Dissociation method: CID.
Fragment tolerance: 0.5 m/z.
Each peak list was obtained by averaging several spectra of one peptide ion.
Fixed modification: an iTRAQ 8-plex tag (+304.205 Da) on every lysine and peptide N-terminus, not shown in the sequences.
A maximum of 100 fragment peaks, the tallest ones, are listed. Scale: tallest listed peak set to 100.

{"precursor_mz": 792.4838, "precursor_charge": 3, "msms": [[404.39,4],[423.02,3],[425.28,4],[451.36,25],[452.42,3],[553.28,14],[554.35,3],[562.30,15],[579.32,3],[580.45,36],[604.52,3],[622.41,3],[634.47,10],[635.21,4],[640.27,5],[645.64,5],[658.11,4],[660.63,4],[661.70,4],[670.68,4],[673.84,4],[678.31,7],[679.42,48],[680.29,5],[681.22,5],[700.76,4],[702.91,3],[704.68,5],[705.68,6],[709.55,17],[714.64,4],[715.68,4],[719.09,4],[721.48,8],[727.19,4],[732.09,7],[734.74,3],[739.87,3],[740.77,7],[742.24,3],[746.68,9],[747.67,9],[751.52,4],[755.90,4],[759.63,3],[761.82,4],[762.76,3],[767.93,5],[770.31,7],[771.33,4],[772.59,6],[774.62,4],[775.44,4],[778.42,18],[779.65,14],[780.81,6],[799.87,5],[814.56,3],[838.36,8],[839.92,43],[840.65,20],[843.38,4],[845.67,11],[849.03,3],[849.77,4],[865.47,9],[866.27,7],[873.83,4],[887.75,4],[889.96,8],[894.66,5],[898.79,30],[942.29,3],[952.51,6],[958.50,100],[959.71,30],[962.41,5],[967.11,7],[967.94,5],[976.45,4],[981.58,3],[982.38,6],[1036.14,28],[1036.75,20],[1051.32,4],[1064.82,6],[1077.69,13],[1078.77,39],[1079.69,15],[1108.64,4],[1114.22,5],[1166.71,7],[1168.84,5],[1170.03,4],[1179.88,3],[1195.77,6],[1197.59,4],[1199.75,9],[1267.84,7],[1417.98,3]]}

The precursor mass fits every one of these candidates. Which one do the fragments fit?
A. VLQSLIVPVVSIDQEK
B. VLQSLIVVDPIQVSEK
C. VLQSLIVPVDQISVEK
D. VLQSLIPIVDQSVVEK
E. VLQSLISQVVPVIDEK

D fits best.

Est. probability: 0.99
Interpreted peaks: 404.39 = b1 | 451.36 = y1 | 452.42 = y1+i | 562.30 = y2-18 | 580.45 = y2 | 634.47 = b9(2+) | 679.42 = y3 | 680.29 = y3+i | 709.55 = y10(2+) | 778.42 = y4 | 839.92 = b13-18(2+) | 845.67 = b5 | 865.47 = y5 | 898.79 = b14(2+) | 958.50 = b6 | 1108.64 = y7 | 1168.84 = b8 | 1170.03 = b8+i | 1267.84 = b9